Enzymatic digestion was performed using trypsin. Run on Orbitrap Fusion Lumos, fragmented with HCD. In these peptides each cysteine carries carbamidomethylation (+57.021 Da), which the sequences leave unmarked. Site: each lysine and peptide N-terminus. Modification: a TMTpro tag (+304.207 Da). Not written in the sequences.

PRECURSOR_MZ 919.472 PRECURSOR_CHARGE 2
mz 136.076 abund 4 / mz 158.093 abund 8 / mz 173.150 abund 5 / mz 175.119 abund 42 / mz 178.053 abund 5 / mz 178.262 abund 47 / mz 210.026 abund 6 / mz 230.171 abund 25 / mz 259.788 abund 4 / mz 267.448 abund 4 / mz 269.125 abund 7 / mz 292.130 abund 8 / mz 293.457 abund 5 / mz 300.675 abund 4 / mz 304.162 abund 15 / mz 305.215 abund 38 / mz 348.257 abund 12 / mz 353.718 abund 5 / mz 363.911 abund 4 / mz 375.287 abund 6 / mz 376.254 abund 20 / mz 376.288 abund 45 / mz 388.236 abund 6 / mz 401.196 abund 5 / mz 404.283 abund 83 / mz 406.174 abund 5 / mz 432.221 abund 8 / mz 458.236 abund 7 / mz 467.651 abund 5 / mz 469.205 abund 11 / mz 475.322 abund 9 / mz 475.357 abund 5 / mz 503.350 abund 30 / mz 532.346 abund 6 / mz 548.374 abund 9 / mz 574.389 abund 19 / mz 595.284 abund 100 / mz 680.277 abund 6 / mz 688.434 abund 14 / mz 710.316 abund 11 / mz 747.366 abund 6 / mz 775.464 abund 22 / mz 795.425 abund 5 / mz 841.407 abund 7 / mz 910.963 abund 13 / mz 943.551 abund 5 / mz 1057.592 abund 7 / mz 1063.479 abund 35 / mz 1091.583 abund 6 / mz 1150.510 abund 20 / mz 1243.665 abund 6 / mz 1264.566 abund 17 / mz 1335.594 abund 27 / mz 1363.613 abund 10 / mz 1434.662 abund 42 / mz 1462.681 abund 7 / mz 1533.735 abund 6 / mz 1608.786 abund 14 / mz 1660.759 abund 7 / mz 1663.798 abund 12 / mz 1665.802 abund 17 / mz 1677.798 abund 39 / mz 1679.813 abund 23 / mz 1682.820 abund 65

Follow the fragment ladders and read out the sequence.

The neutral mass is 1836.929 Da for the 2+ precursor at m/z 919.472.

Here is the y series, read from the C-terminus and starting from water plus a proton (19.018):
y1 175.119: +156.101 = R
y2 304.162: +129.043 = E
y3 432.221: +128.059 = Q
y4 595.284: +163.063 = Y
y5 710.316: +115.032 = D
y 1063.479: +353.163 = a gap that this step does not resolve
y 1150.510: +87.031 = S
y 1264.566: +114.056 = N
y 1335.594: +71.028 = A
y 1434.662: +99.068 = V
Spacing between the final y ion and MH+: 403.27 = V with the terminal +304.21

Start at 1.007 (a proton) and follow the b series from the N-terminus:
b1 404.283: +403.276 = V with the terminal +304.21
b2 503.350: +99.067 = V
b3 574.389: +71.039 = A
b4 688.434: +114.045 = N
b5 775.464: +87.030 = S
b7 943.551: +168.087 = a gap that may be A + P (this step gives no order)
b8 1057.592: +114.041 = N
b 1243.665: +186.073 = a gap that may be W, or A + D, or E + G (this step gives no order)

Across the two ladders, b 1057.592 to the complement of y 710.316: 71.04 = A

Result: VVANS[168.087 Da]NADYQER, incomplete where a mass is shown.

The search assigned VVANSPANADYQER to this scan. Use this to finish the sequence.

168.087 Da is PA, whose residues add up to 168.090.
Total: 1836.929 Da calculated, 1836.929 Da from the precursor.

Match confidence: 0.99
Annotated peaks: 175.119 is y1, 304.162 is y2, 432.221 is y3, 595.284 is y4, 710.316 is y5, 1063.479 is y9, 1150.510 is y10, 1264.566 is y11, 1335.594 is y12, 1434.662 is y13, 404.283 is b1, 503.350 is b2, 574.389 is b3, 688.434 is b4, 775.464 is b5, 943.551 is b7, 1057.592 is b8, 1243.665 is b10, 158.093 is y1-NH3, 376.288 is a1, 475.357 is a2, 910.963 is precursor-NH3++, 292.130 is internal YQ, 469.205 is internal PANAD, 136.076 is Y immonium, 305.215 is cleaved tag